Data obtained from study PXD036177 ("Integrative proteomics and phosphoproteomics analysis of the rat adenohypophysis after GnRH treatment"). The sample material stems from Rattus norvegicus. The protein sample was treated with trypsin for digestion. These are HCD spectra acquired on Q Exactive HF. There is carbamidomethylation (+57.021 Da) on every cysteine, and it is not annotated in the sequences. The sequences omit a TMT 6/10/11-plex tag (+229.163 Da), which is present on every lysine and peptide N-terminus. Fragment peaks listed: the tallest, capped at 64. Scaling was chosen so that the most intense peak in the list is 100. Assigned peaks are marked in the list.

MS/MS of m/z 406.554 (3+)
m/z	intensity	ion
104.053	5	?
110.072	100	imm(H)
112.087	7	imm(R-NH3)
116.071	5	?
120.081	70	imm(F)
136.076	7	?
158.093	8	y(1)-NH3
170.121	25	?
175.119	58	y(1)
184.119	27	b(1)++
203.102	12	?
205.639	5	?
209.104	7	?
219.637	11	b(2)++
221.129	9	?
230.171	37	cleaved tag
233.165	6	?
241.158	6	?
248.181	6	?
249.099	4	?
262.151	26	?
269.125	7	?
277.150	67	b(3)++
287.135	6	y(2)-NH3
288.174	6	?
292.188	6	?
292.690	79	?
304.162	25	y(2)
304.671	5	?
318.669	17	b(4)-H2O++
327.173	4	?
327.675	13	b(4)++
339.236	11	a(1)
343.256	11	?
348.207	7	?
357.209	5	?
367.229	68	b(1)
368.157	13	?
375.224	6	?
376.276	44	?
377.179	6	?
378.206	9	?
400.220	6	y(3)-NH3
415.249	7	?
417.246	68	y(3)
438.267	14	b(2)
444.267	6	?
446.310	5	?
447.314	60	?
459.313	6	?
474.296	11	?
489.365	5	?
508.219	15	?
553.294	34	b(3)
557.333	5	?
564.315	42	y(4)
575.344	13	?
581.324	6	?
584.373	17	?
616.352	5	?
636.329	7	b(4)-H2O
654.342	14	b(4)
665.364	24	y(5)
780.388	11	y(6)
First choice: HADTFLER
Match probability: 99%
Alternative assignments: n/a
PTMs: only the fixed ones; Chemical formula: C51[13C]4H85N14[15N]O16; Calculated mass: 1216.6403 Da; Explained intensity: 60%; Source protein: Inositol 1,4,5-trisphosphate-gated calcium channel ITPR2 (Itpr2, P29995); Precursor neutral mass: 1216.640 Da; Order taken from the database: none